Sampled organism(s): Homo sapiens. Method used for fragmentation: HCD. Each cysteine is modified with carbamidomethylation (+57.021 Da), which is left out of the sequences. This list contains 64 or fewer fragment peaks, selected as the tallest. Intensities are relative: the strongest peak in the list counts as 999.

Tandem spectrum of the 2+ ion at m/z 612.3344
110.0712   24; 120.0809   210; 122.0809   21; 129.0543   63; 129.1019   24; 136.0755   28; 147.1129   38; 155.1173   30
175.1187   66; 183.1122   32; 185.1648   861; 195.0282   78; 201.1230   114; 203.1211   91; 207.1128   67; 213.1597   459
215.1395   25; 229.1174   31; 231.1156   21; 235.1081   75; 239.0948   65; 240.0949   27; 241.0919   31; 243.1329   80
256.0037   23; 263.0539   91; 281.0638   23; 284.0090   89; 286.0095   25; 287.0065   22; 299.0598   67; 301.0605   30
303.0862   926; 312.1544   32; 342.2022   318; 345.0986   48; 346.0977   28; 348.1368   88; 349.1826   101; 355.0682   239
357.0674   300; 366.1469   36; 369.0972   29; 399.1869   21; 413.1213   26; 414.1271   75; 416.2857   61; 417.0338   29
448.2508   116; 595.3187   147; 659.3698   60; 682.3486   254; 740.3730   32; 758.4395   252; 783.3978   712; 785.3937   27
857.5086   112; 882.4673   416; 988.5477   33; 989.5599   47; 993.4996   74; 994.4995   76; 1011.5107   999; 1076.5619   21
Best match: VIEVTSFVSSR (confidence 99%)
Bond coverage: 8 of 10; Protein match: 3-hydroxy-3-methylglutaryl-CoA lyase, cytoplasmic (HMGCLL1, Q8TB92); Order not shown by the fragments: V1-I2
Peaks accounted for: y1 (175.1187), y3 (349.1826), y4 (448.2508), y5 (595.3187), y6 (682.3486), y7 (783.3978), y8 (882.4673), y9 (1011.5107), b2 (213.1597), b3 (342.2022), y9-H2O (993.4996), a2 (185.1648), internal VT-H2O (183.1122), internal VT (201.1230), internal SF-CO (207.1128), internal IE-CO (215.1395), internal EV (229.1174), internal SF (235.1081), internal IE (243.1329), imm. F (120.0809), y9-H2O 13C (994.4995)